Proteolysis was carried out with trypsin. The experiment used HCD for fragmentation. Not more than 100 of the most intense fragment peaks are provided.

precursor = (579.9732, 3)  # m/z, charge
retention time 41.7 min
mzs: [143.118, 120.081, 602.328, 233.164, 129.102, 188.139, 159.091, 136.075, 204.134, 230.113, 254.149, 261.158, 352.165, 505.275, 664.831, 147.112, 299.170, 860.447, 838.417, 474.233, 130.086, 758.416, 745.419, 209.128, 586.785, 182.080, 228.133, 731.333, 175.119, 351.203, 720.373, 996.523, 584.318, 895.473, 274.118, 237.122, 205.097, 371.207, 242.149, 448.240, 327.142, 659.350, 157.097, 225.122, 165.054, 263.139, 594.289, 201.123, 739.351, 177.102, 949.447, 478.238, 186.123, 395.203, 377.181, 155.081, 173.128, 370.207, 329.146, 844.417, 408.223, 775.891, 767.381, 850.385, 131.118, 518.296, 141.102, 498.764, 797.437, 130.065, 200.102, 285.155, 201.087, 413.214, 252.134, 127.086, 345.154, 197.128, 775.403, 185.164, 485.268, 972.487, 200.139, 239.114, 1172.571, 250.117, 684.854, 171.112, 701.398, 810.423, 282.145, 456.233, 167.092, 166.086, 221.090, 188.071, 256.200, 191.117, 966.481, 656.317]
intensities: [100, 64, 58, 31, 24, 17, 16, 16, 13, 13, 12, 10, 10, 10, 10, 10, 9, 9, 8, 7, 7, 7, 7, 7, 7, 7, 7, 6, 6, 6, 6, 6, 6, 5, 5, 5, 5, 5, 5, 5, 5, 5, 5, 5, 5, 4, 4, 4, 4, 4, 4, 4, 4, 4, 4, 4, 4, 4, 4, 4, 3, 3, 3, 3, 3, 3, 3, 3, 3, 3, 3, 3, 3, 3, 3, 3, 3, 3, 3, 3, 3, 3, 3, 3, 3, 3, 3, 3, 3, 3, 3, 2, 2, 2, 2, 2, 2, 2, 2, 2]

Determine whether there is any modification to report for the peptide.
Yes, list carbamidomethylation on the N-terminus.

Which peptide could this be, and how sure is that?
[Carbamidomethyl]-LQASWVTHGVPPGFGK
Assignment confidence: 90%

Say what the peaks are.
120.081 = F immonium, 127.086 = int PG-CO, 129.102 = y(1)-H2O, 130.086 = y(1)-NH3, 143.118 = a(1), 147.112 = y(1), 155.081 = int PG, 157.097 = int GV, 159.091 = W immonium, 171.112 = b(1), 173.128 = int VT-CO, 177.102 = int GF-CO, 186.123 = y(2)-H2O, 197.128 = int VP, 200.102 = int QA, 201.123 = int VT, 204.134 = y(2), 205.097 = int GF, 239.114 = int TH, 252.134 = int PPG, 254.149 = int GVP, 274.118 = int SW, 282.145 = b(2)-NH3, 299.170 = b(2), 327.142 = int ASW-H2O, 345.154 = int ASW, 351.203 = y(3), 370.207 = b(3), 395.203 = int VTHG, 408.223 = y(4), 448.240 = y(9)++, 474.233 = int SWVT, 498.764 = y(10)++, 505.275 = y(5), 602.328 = y(6), 684.854 = y(13)++, 701.398 = y(7), 720.373 = y(14)++, 758.416 = y(8), 775.403 = y(15)-H2O++, 775.891 = y(15)-NH3++, 895.473 = y(9), 996.523 = y(10)

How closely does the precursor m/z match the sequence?
Computed m/z 579.9739, giving -1.2 ppm error.

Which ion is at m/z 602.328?
At m/z 602.328: y(6), corresponding to the last 6 residues (PPGFGK), charge 1+.

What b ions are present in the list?
b1, b2 and b3.

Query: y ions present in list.
y1, y2, y3, y4, y5, y6, y7, y8, y9, y10, y13 and y14.